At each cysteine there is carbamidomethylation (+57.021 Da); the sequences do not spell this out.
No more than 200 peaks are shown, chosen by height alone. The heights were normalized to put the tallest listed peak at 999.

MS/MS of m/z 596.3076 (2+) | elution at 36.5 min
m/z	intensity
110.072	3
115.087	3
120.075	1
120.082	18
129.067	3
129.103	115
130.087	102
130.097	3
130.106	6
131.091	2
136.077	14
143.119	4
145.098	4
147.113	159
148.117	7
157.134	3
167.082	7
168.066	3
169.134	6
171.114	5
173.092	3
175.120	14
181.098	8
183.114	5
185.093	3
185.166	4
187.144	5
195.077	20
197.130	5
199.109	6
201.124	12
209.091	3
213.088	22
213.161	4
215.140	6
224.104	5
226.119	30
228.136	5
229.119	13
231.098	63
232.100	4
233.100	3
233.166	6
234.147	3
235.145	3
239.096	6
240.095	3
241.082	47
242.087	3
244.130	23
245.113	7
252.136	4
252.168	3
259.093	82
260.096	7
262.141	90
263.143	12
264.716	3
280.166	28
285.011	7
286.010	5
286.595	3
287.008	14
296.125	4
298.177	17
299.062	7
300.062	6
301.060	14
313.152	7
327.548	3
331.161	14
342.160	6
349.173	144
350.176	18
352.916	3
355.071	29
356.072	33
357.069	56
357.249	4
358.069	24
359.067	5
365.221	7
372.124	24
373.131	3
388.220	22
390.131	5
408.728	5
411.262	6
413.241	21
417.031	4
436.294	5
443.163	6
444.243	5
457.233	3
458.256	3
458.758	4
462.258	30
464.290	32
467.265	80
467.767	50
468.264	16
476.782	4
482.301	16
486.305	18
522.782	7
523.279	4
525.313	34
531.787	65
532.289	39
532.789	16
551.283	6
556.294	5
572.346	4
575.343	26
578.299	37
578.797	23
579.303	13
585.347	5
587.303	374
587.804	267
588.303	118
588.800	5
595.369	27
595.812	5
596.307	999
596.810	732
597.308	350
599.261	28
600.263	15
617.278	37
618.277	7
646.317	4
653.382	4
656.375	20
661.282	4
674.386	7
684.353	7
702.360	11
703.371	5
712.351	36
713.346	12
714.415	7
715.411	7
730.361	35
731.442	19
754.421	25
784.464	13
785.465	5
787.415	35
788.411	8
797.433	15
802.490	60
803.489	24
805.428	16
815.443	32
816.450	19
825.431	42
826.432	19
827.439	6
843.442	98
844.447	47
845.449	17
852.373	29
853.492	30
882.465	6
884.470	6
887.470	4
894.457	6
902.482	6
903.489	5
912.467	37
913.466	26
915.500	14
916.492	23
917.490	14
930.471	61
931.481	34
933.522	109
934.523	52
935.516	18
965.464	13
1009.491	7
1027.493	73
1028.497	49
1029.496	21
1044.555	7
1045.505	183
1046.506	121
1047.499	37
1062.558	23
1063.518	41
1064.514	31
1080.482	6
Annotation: 147.113 (y1); 262.141 (y2); 349.173 (y3); 462.258 (y4); 575.343 (y5); 731.442 (y6); 802.490 (y7); 933.522 (y8); 467.265 (y8(2+)); 1062.558 (y9); 531.787 (y9(2+)); 259.093 (b2); 390.131 (b3); 617.278 (b5); 730.361 (b6); 843.442 (b7); 930.471 (b8); 1045.505 (b9); 129.103 (y1-18); 130.087 (y1-17); 244.130 (y2-18); 245.113 (y2-17); 331.161 (y3-18); 444.243 (y4-18); 714.415 (y6-17); 784.464 (y7-18); 916.492 (y8-17); 458.256 (y8-18(2+)); 1044.555 (y9-18); 522.782 (y9-18(2+)); 241.082 (b2-18); 372.124 (b3-18); 443.163 (b4-18); 599.261 (b5-18); 712.351 (b6-18); 825.431 (b7-18); 912.467 (b8-18); 457.233 (b8-17(2+)); 1027.493 (b9-18); 231.098 (a2); 702.360 (a6); 815.443 (a7); 902.482 (a8); 587.303 (precursor-18(2+)); 596.307 (precursor(2+)); 183.114 (int. LS-18); 201.124 (int. LS); 130.106 (y1-18 isotope); 131.091 (y1-17 isotope); 148.117 (y1 isotope); 232.100 (a2 isotope); 242.087 (b2-18 isotope); 260.096 (b2 isotope); 263.143 (y2 isotope); 350.176 (y3 isotope); 373.131 (b3-18 isotope); 467.767 (y8(2+) isotope); 523.279 (y9-18(2+) isotope); 532.289 (y9(2+) isotope); 532.789 (y9(2+) 2nd isotope); 587.804 (precursor-18(2+) isotope); 588.303 (precursor-18(2+) 2nd isotope); 588.800 (precursor-18(2+) 3rd isotope); 596.810 (precursor(2+) isotope); 597.308 (precursor(2+) 2nd isotope); 600.263 (b5-18 isotope); 618.277 (b5 isotope); 785.465 (y7-18 isotope); 803.489 (y7 isotope); 816.450 (a7 isotope); 826.432 (b7-18 isotope); 827.439 (b7-18 2nd isotope); 844.447 (b7 isotope); 845.449 (b7 2nd isotope); 903.489 (a8 isotope); 913.466 (b8-18 isotope); 917.490 (y8-17 isotope); 931.481 (b8 isotope); 934.523 (y8 isotope); 1028.497 (b9-18 isotope); 1029.496 (b9-18 2nd isotope); 1046.506 (b9 isotope)
Best candidate: EEMARLLSDK
Confidence in the match: very high, 99%
Precursor error: +3.5 ppm | Share of listed intensity explained: 81% | Bonds covered: 9 of 9 | Protein's organism: Homo sapiens | Neutral mass: 1190.601 Da

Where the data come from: Taxon: Homo sapiens. Proteins were cut into peptides with trypsin. Fragmentation: HCD.